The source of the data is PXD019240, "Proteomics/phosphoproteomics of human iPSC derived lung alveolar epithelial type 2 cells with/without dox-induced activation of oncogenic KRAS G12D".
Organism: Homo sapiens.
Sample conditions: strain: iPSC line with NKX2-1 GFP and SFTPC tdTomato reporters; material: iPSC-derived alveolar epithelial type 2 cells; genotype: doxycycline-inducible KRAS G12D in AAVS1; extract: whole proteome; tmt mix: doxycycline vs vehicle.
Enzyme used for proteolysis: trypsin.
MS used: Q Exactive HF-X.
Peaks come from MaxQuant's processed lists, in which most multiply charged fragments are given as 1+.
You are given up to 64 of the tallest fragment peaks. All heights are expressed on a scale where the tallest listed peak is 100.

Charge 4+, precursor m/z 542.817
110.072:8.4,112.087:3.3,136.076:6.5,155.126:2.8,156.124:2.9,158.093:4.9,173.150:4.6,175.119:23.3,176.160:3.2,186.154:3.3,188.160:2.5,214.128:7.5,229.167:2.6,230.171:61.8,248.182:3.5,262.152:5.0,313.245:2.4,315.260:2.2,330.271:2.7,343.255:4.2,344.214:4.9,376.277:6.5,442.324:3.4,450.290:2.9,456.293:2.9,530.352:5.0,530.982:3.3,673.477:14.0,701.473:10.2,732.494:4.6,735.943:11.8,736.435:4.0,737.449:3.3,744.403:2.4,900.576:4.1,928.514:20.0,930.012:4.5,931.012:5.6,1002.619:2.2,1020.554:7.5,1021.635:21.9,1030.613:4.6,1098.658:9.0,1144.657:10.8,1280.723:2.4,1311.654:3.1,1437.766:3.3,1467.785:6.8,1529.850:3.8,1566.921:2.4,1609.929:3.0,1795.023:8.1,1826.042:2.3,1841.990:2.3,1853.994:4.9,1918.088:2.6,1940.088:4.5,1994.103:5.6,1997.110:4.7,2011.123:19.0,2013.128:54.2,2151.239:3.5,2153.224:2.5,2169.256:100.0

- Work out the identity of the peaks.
  y1 (175.119), y2 (262.152), y4 (732.494), y10 (1467.785), b1 (344.214), b2 (701.473), b4^2 (450.290), b5 (1030.613), b6 (1144.657), y1-NH3 (158.093), a2 (673.477), a5 (1002.619), immonium R-NH3 (112.087), immonium Y (136.076), tag ion (230.171)

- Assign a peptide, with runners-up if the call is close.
  [TMT6plex]-NK[TMT6plex]PTMNYEK[TMT6plex]LSR (confident)

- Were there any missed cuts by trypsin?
  The missed-cleavage count is 1, with no cut after K9.

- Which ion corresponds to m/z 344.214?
  m/z 344.214 = b1; the first residue (N), charge 1+.